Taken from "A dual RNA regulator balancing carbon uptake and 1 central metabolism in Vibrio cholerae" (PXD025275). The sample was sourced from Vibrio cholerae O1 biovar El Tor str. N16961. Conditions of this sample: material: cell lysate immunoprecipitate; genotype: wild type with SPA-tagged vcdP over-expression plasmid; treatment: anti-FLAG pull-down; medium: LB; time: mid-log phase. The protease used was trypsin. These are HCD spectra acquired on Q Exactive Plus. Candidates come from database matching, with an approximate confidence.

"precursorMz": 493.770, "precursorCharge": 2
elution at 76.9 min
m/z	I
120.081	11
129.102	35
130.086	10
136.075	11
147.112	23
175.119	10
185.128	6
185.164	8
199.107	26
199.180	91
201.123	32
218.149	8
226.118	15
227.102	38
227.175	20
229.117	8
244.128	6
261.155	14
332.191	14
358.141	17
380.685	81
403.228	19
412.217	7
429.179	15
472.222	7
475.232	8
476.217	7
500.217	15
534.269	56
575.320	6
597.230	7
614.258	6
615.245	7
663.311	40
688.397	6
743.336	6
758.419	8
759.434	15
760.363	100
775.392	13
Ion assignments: 147.112: y1+; 261.155: y2+; 332.191: y3+; 403.228: y4+; 534.269: y5+; 663.311: y6+; 760.363: y7+; 380.685: y7++; 227.175: b2+; 129.102: y1-H2O+; 130.086: y1-NH3+; 244.128: y2-NH3+; 743.336: y7-NH3+; 199.180: a2+; 199.107: int(PE-CO); 227.102: int(PE); 358.141: int(PEM); 429.179: int(PEMA); 500.217: int(PEMAA); 614.258: int(PEMAAN)
Candidates:
- LLPEMAANK: very high
Chemical formula: C43H75N11O13S
Monoisotopic mass: 985.5267 Da
Explained intensity: 76%
Bond coverage: 7 of 8
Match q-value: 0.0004
Protein: Chemotaxis protein methyltransferase 1 (cheR1, Q9KQ06)
Position in protein: 94-102
Order not shown by the fragments: none